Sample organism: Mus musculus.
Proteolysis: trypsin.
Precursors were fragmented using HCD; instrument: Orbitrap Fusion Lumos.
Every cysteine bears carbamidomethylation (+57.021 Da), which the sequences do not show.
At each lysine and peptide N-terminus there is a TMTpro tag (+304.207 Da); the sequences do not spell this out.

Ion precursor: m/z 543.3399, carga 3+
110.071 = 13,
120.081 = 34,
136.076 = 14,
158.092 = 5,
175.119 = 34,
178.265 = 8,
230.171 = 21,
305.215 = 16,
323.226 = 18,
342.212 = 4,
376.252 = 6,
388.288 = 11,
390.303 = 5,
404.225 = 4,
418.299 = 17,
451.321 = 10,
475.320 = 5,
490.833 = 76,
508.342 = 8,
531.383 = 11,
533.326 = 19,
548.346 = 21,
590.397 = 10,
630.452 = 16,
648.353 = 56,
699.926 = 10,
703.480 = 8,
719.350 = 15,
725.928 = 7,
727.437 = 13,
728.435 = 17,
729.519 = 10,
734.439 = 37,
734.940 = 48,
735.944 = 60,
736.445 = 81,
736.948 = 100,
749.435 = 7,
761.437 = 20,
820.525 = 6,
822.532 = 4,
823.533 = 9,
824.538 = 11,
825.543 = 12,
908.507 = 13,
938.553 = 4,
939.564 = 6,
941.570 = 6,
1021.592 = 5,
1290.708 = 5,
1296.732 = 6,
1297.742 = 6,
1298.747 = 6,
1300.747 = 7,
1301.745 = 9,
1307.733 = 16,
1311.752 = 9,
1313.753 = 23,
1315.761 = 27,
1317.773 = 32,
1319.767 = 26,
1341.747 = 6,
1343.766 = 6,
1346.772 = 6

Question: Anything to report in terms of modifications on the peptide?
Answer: No.

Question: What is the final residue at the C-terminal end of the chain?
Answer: Arginine [R].

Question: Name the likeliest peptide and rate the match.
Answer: LDDLFLKR [very strong]

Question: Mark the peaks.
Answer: 120.081 -> immonium F; 158.092 -> y_1-17; 175.119 -> y_1; 305.215 -> intact tag; 390.303 -> a_1; 418.299 -> b_1; 490.833 -> y_5(2+); 533.326 -> b_2; 548.346 -> y_6(2+); 590.397 -> y_2-17; 648.353 -> b_3; 703.480 -> y_3-17; 761.437 -> b_4; 908.507 -> b_5; 1021.592 -> b_6